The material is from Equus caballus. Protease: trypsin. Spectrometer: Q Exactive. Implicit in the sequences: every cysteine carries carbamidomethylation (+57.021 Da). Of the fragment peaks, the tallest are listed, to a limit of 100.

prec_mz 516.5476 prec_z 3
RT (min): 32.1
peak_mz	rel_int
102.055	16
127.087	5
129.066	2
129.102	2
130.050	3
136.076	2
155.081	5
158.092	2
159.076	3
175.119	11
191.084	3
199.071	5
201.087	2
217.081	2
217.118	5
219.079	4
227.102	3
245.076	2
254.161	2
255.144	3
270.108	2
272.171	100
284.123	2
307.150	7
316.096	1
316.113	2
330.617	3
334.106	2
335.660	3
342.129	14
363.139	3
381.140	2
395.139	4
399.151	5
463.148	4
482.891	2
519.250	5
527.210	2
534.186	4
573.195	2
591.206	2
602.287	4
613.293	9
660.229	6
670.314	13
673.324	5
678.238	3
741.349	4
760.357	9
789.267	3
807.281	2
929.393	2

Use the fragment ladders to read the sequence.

Converting the precursor at m/z 516.5476 (3+) to neutral mass gives 1546.621 Da.

y series | from C-terminus | start H2O + H+ (19.018):
y1 175.119: +156.101 = R
y2 272.171: +97.052 = P
y? 613.293: +341.122 = a gap, left open
y? 670.314: +57.021 = G
y? 741.349: +71.035 = A
From the end of the y ladder to the whole peptide (MH+): 806.28 = a gap, left open

From the N-terminus, the b series, with one proton (1.007) as its origin:
b2 219.079: +218.072 = a gap that could be A + M(+15.99), or M + S
b3 334.106: +115.027 = D
b4 463.148: +129.042 = E
b5 534.186: +71.038 = A
b6 591.206: +57.020 = G
b7 678.238: +87.032 = S
b8 807.281: +129.043 = E

That gives (218.072 Da)DEAGSEAG(341.122 Da)PR; these steps do not settle the rest.

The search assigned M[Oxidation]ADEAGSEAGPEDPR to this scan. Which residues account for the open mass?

218.072 Da is M[Oxidation]A, whose residues add up to 218.073.
341.122 Da is PED, whose residues add up to 341.122.
Whole peptide: calculated 1546.621 Da, measured 1546.621.

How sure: 0.99
Interpreted peaks:
ion	m/z
y1+	175.119
y2+	272.171
y5+	613.293
y5++	307.150
y6+	670.314
y6++	335.660
y7+	741.349
b2+	219.079
b3+	334.106
b4+	463.148
b5+	534.186
b6+	591.206
b7+	678.238
b8+	807.281
y1-NH3+	158.092
y2-H2O+	254.161
y2-NH3+	255.144
b2-CH4SO+	155.081
b3-CH4SO+	270.108
b3-H2O+	316.096
b4-CH4SO+	399.151
b6-CH4SO+	527.210
b6-H2O+	573.195
b7-H2O+	660.229
b8-H2O+	789.267
a2+	191.084
AG internal	129.066
SE-H2O internal	199.071
EA internal	201.087
SE internal	217.081
PE internal	227.102
DE internal	245.076
GPE internal	284.123
ADE internal	316.113
PED internal	342.129
Imm-E	102.055